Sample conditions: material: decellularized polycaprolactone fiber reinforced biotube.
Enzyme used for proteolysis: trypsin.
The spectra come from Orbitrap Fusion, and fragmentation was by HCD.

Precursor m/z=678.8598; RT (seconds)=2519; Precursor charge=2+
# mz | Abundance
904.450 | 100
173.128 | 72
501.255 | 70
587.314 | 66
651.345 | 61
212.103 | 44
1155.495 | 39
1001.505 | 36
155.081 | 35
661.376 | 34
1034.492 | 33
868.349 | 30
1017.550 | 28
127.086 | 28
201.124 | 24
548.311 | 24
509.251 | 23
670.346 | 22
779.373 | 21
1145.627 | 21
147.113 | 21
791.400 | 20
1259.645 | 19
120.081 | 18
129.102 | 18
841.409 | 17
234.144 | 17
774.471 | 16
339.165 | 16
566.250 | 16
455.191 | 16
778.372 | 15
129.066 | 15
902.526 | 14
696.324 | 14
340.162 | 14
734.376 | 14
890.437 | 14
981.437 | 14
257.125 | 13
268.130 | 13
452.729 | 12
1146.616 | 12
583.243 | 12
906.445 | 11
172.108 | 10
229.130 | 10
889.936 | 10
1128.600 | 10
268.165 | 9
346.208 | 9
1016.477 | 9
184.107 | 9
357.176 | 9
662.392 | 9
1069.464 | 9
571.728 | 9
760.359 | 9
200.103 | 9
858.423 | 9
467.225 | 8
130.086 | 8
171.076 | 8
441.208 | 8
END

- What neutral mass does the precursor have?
  The neutral mass is 1355.705 Da, from (m/z − 1.00728) × 2.

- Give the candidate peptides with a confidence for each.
  PNQDQILSNLSK (very strong)

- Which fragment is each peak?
  - 147.113: y1
- 234.144: y2
- 548.311: y5
- 661.376: y6
- 774.471: y7
- 902.526: y8
- 1017.550: y9
- 1145.627: y10
- 1259.645: y11
- 212.103: b2
- 340.162: b3
- 455.191: b4
- 583.243: b5
- 696.324: b6
- 129.102: y1-H2O
- 130.086: y1-NH3
- 1128.600: y10-NH3
- 791.400: b7-H2O
- 184.107: a2
- 670.346: parent-NH3 2+
- 357.176: DQI internal